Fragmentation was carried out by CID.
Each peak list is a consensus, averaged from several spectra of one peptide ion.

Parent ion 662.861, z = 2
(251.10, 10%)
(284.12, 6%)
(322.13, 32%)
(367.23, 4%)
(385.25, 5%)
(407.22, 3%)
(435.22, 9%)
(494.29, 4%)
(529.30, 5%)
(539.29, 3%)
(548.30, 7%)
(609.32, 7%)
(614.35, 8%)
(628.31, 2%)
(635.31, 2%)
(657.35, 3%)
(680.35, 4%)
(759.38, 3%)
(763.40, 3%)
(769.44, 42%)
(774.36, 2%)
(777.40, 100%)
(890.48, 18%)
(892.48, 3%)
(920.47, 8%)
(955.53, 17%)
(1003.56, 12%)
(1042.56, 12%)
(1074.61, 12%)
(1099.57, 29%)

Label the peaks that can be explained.
y7 = 777.40; b3 = 322.13; y8 = 890.48; y9 = 1003.56; y10 = 1074.61; b2 = 251.10; b4 = 435.22; y5 = 609.32; b5 = 548.30; internal PAD = 284.12; y10-NH3++ = 529.30; y4 = 494.29; y6 = 680.35; y7-H2O = 759.38; a4 = 407.22

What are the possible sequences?
SYALLPADLFSK (very strong, 99%)

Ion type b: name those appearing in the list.
b2, b3, b4 and b5.

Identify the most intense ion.
The peak at m/z 777.40 is assigned to y7, which represents the last 7 residues (PADLFSK), charge 1+.